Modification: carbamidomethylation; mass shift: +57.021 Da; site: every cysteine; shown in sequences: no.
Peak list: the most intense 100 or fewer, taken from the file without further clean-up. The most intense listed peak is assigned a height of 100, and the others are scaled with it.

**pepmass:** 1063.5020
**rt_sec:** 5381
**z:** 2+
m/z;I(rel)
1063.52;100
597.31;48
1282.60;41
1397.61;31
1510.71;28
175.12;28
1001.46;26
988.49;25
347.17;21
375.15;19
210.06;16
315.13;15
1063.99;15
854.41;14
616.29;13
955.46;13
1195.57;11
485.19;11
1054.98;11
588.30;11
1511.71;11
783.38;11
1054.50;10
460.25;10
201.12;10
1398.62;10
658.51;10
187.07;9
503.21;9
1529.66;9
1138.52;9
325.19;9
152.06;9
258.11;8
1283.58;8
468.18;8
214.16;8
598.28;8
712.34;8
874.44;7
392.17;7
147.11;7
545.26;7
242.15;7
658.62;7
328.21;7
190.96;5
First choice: STGEQIIDSGHFAADHIGDR (confidence 0.99)
Explained intensity: 63% | Bonds covered: 15 of 19 | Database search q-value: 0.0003 | Protein: Spectrin alpha chain (spc-1, Q21408) | Protein positions: 650-669 | Residues whose order the peaks leave open: S1-E4, G18-D19
Labelled peaks: y1 175.12, y3 347.17, y4 460.25, y5 597.31, y6 712.34, y7 783.38, y8 854.41, y9 1001.46, y10 1138.52, y11 1195.57, y11++ 598.28, y12 1282.60, y13 1397.61, y14 1510.71, b4 375.15, b5 503.21, b6 616.29, b15 1529.66, b5-H2O 485.19, a6 588.30, precursor-H2O++ 1054.50, precursor-NH3++ 1054.98, GE internal 187.07, QI-CO internal 214.16, QI internal 242.15, EQ internal 258.11, GEQ internal 315.13, y13 iso1 1398.62, y14 iso1 1511.71

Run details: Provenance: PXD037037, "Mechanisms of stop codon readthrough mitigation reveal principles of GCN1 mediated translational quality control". Species listed for the study: Caenorhabditis elegans and Homo sapiens. Digestion of the proteins employed trypsin. MS/MS on Q Exactive HF, fragmentation by HCD.